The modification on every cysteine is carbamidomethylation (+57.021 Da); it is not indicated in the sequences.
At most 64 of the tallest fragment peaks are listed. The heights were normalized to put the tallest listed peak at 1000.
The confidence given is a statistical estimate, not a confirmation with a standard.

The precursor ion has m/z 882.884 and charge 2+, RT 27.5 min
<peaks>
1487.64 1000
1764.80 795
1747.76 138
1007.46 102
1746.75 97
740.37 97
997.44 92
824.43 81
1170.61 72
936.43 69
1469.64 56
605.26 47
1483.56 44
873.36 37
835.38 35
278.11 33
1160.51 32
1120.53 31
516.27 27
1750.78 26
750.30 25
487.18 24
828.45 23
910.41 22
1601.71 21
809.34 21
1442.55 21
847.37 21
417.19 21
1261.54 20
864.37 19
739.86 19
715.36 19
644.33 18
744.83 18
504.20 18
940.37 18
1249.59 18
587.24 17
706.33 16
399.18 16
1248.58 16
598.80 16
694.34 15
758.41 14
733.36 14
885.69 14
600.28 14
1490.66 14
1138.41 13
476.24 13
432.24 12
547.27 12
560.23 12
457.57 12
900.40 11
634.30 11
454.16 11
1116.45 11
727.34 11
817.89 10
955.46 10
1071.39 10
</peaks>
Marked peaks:
| m/z | ion |
|---|---|
| 432.24 | y4 |
| 547.27 | y5 +D |
| 694.34 | y6 +F |
| 910.41 | y8 +TD |
| 997.44 | y9 +S |
| 1160.51 | y10 +Y |
| 1261.54 | y11 +T |
| 1487.64 | y13 +PE |
| 1601.71 | y14 +N |
| 278.11 | b2 +YN |
| 504.20 | b4 +PE |
| 605.26 | b5 +T |
| 1469.64 | y13-H2O |
| 487.18 | b4-NH3 |
| 587.24 | b5-H2O |
| 750.30 | b6-H2O |
Plausible peptides:
1) YNPETYSTDFDVADK (confidence 99%)
Mods: none
Chemical formula: C78H109N17O30
Calculated mass: 1763.7526 Da
Matched intensity: 40%
Bonds covered: 9 of 14
Source protein: Carbamoyl phosphate synthase arginine-specific large chain, mitochondrial (PDIGIT_LOCUS4628, A0A9W4U9L6)
Position in protein: 677-691
Neutral mass: 1763.753 Da
Cleavage: one end was not made by the enzyme

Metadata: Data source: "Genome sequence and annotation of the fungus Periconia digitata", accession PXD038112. Organism: Periconia digitata. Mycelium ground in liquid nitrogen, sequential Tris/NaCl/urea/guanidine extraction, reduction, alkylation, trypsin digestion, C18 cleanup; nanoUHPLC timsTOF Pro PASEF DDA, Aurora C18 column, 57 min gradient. Sample details: strain: Y3 (CNCM I-4278); material: mycelium. Cleavage enzyme: trypsin. The spectra were recorded on timsTOF Pro.